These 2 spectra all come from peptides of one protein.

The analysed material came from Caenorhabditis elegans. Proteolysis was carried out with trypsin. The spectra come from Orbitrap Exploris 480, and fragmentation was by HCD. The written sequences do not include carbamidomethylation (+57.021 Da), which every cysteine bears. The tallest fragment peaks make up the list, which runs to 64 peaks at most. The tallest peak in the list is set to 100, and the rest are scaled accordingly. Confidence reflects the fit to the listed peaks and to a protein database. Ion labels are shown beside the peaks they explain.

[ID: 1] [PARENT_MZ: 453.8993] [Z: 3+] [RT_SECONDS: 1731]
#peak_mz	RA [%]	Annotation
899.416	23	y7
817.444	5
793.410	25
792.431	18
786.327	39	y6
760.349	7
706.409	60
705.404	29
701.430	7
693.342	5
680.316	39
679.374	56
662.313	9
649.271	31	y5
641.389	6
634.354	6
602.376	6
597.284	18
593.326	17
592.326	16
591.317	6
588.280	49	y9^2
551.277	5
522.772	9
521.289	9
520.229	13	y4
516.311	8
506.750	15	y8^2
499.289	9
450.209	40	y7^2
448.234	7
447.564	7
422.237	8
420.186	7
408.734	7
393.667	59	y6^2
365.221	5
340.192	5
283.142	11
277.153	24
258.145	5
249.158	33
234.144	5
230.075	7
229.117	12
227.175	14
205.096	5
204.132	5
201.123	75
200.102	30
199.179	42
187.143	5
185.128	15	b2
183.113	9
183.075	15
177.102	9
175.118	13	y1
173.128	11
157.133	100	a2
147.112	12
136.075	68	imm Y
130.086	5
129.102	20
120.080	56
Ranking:
- AIYLLHECGQR | 99%

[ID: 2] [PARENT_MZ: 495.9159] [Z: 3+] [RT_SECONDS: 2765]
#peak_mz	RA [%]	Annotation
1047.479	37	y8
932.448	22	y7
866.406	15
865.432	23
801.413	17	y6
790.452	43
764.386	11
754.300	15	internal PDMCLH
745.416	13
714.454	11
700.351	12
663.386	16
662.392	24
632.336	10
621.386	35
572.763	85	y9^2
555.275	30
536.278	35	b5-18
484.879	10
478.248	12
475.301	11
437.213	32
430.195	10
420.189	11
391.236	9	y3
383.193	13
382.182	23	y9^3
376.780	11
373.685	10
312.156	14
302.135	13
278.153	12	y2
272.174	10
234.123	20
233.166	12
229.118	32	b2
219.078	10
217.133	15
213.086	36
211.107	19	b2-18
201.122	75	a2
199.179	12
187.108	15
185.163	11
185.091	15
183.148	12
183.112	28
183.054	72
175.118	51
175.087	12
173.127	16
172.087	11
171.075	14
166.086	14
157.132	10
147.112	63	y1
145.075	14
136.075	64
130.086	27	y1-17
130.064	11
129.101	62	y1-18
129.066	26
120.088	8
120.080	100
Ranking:
- EVLPDMCLHLMK | 99%

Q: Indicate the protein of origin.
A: Nuclear pore protein (npp-13, Q9BKT9).

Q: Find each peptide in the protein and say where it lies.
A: AIYLLHECGQR (449-459), EVLPDMCLHLMK (709-720).

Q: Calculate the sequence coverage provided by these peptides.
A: 23 of 787 residues; coverage 3%.